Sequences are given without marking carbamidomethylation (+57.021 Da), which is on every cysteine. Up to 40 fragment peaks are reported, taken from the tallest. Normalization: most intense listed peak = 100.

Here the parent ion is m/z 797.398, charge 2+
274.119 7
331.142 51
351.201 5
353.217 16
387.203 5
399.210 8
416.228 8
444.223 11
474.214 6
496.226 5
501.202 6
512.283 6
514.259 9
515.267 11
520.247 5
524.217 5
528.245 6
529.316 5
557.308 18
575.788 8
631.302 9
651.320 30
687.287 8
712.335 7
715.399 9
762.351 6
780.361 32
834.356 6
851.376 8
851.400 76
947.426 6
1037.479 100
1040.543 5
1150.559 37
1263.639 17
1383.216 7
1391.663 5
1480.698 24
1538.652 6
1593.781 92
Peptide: LGCLLWAEHYFGK - 0.99
Elemental formula: C76H108N18O18S
Theoretical neutral mass: 1592.7810 Da
Precursor neutral mass: 1592.781 Da
What each peak is:
274.119 7 internal CL
331.142 51 b3+
351.201 5 y3+
353.217 16 n/a
387.203 5 internal CLL
399.210 8 n/a
416.228 8 a4+
444.223 11 b4+
474.214 6 n/a
496.226 5 n/a
501.202 6 internal AEHY
512.283 6 n/a
514.259 9 y4+
515.267 11 n/a
520.247 5 n/a
524.217 5 n/a
528.245 6 n/a
529.316 5 a5+
557.308 18 b5+
575.788 8 y9++
631.302 9 n/a
651.320 30 y5+
687.287 8 n/a
712.335 7 y11++
715.399 9 n/a
762.351 6 y6-H2O+
780.361 32 y6+
834.356 6 n/a
851.376 8 n/a
851.400 76 y7+
947.426 6 n/a
1037.479 100 y8+
1040.543 5 n/a
1150.559 37 y9+
1263.639 17 y10+
1383.216 7 n/a
1391.663 5 n/a
1480.698 24 y12+
1538.652 6 n/a
1593.781 92 precursor+

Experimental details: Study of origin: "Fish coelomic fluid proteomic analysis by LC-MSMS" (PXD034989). The protease used was trypsin. Mass spectrometer used: timsTOF Pro.